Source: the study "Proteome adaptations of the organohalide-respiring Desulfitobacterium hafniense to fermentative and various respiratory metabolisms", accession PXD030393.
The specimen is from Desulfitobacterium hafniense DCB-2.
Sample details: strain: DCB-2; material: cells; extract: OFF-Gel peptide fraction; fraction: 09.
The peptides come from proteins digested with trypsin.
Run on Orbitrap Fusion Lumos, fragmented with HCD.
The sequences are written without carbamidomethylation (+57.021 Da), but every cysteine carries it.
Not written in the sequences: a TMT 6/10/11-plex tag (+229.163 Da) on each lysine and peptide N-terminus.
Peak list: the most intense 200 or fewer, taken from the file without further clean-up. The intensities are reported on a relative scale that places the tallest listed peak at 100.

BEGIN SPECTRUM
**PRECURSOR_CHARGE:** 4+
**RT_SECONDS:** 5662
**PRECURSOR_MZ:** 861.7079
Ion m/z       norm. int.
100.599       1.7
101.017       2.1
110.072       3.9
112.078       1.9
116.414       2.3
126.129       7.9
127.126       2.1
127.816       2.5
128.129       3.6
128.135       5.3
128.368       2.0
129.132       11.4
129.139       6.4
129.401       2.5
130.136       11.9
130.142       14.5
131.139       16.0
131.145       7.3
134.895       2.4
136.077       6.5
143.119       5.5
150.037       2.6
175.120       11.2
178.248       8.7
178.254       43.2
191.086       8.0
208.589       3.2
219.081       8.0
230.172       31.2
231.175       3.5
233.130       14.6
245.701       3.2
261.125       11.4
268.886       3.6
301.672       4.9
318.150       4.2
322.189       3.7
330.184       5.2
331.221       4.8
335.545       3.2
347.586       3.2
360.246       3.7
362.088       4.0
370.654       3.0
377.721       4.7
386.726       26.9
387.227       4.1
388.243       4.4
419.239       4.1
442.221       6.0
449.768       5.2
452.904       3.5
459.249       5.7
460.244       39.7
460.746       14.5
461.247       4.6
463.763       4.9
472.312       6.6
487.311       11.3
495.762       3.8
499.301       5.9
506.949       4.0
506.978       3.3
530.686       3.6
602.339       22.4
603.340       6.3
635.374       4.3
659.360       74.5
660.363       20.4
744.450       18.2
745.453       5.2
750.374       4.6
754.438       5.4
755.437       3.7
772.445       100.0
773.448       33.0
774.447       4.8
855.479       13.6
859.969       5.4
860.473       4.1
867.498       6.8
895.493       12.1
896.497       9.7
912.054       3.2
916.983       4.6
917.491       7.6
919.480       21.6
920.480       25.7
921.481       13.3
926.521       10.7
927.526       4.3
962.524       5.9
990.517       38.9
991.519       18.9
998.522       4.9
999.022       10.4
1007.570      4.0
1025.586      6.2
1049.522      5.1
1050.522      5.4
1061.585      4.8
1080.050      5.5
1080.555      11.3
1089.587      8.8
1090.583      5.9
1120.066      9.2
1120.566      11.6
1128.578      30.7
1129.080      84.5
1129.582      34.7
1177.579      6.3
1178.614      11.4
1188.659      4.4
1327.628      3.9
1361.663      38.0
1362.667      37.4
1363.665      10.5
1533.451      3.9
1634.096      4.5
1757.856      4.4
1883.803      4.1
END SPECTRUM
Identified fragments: 175.120 is y1 +R; 322.189 is y2 +F; 459.249 is y3 +H; 750.374 is y5 +YQ; 920.480 is y7 +GL; 1049.522 is y8 +E; 1177.579 is y9 +Q; 1361.663 is y11 +PS; 859.969 is y12(2+) +K; 916.983 is y13(2+) +N; 998.522 is y14(2+) +Y; 1080.050 is y15(2+) +Y; 1128.578 is y16(2+) +P; 331.221 is b1 +T; 388.243 is b2 +G; 487.311 is b3 +V; 602.339 is b4 +D; 659.360 is b5 +G; 772.445 is b6 +L; 919.480 is b7 +M[Oxidation]; 990.517 is b8 +A; 1089.587 is b9 +V; 1188.659 is b10 +V; 442.221 is y3-17; 1120.066 is y16-17(2+); 754.438 is b6-18; 855.479 is b7-64; 926.521 is b8-64; 1025.586 is b9-64; 360.246 is a2; 744.450 is a6; 962.524 is a8; 191.086 is int M[Oxidation]A-28; 219.081 is int M[Oxidation]A; 233.130 is int PY-28; 261.125 is int PY; 318.150 is int GLM[Oxidation]; 472.312 is int NK; 635.374 is int YNK; 895.493 is int PYYNK; 110.072 is immonium H; 136.077 is immonium Y; 230.172 is cleaved tag; 126.129 is reporter ion; 127.126 is reporter ion; 128.129 is reporter ion; 128.135 is reporter ion; 129.132 is reporter ion; 129.139 is reporter ion; 130.136 is reporter ion; 130.142 is reporter ion; 131.139 is reporter ion; 131.145 is reporter ion; 231.175 is cleaved tag 13C; 603.340 is b4 13C; 660.363 is b5 13C; 745.453 is a6 13C; 755.437 is b6-18 13C; 773.448 is b6 13C; 774.447 is b6 13C2; 860.473 is y12(2+) 13C; 896.497 is int PYYNK 13C; 917.491 is y13(2+) 13C; 921.481 is y7 13C; 927.526 is b8-64 13C; 991.519 is b8 13C; 999.022 is y14(2+) 13C; 1050.522 is y8 13C; 1080.555 is y15(2+) 13C; 1090.583 is b9 13C; 1120.566 is y16-17(2+) 13C; 1362.667 is y11 13C; 1363.665 is y11 13C2
What it could be:
#1 TGVDGLM[Oxidation]AVVPYYNKPSQEGLYQHFR, probability 0.99
Modified residues: oxidation on M7 | Chemical formula: C151[13C]8H241N37[15N]2O44S | Precursor mass error: +8.0 ppm | Matched intensity: 70% | Bonds covered: 22 of 25 | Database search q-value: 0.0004 | Source protein: 4-hydroxy-tetrahydrodipicolinate synthase (dapA, B8FQY8) | Position in protein: 96-121 | Order not fixed by the main ion series: P16-S17, G20-L21, Y22-Q23